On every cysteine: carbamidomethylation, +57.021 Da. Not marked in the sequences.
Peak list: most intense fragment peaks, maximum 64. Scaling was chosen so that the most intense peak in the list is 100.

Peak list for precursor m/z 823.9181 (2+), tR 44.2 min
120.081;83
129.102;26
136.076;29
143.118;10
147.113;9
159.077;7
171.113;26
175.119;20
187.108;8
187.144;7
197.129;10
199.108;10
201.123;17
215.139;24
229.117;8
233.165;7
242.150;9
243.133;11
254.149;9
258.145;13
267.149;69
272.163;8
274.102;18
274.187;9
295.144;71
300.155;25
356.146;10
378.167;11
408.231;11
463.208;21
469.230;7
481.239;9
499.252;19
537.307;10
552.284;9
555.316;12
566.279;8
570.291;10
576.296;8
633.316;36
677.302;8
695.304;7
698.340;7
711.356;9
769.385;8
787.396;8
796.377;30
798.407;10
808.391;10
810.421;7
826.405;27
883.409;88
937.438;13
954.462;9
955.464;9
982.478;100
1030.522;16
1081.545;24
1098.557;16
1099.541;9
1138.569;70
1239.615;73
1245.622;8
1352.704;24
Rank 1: FFLTGVVSYGIGCAR 0.99
Modifications: only the fixed ones; Elemental formula: C76H115N19O20S; Calculated monoisotopic mass: 1645.8286 Da; Share of listed intensity explained: 66%; Bonds covered: 11 of 14; Precursor neutral mass: 1645.822 Da; Order not shown by the fragments: G12-A14
Fragment ions:
* 982.478 = y9
* 883.409 = y8
* 120.081 = immonium F
* 1239.615 = y12
* 295.144 = b2
* 1138.569 = y11
* 267.149 = a2
* 633.316 = y6
* 796.377 = y7
* 136.076 = immonium Y
* 171.113 = GI internal
* 1081.545 = y10
* 215.139 = LT internal
* 1352.704 = y13
* 463.208 = y4
* 175.119 = y1
* 258.145 = TGV internal
* 408.231 = b3
* 197.129 = LT-H2O internal
* 143.118 = GI-CO internal
* 576.296 = y5
* 187.108 = VS internal
* 159.077 = TG internal
* 187.144 = LT-CO internal

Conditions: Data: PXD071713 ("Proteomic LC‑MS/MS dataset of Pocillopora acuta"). The sample derives from Pocillopora acuta. The protein sample was treated with trypsin for digestion. Acquisition details: instrument Q Exactive HF, fragmentation HCD.